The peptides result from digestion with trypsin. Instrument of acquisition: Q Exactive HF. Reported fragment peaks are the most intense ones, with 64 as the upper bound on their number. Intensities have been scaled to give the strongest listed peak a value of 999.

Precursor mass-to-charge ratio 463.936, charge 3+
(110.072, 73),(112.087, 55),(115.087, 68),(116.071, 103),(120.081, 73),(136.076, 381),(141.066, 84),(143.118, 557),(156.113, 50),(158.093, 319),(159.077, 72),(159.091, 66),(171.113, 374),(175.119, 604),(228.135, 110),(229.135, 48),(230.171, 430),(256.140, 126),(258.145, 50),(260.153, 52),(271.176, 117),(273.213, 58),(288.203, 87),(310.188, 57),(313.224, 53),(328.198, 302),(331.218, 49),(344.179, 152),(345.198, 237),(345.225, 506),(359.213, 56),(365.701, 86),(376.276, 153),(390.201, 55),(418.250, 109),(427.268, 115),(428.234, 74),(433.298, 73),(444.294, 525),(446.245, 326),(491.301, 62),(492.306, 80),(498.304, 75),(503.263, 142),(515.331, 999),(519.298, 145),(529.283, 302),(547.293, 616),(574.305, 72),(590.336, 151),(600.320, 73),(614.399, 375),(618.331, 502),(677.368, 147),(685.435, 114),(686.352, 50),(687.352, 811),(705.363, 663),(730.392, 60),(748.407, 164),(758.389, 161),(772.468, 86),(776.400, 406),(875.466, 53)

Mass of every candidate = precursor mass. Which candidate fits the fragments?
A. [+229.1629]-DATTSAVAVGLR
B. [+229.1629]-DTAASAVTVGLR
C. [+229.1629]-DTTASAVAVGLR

Option C.

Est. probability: 0.99
Ion assignments: 112.087: imm. R-17, 141.066: AS-18 internal, 143.118: AV-28 internal, 158.093: y1-17, 159.077: AS internal, 171.113: AV internal, 175.119: y1, 228.135: AVG internal, 230.171: tag ion, 258.145: SAV internal, 271.176: y2-17, 288.203: y2, 328.198: y3-17, 345.198: b1, 345.225: y3, 418.250: a2, 427.268: y4-17, 428.234: b2-18, 444.294: y4, 446.245: b2, 498.304: y5-17, 515.331: y5, 519.298: a3, 529.283: b3-18, 547.293: b3, 590.336: a4, 600.320: b4-18, 614.399: y6, 618.331: b4, 677.368: a5, 685.435: y7, 687.352: b5-18, 705.363: b5, 748.407: a6, 758.389: b6-18, 772.468: y8, 776.400: b6, 875.466: b7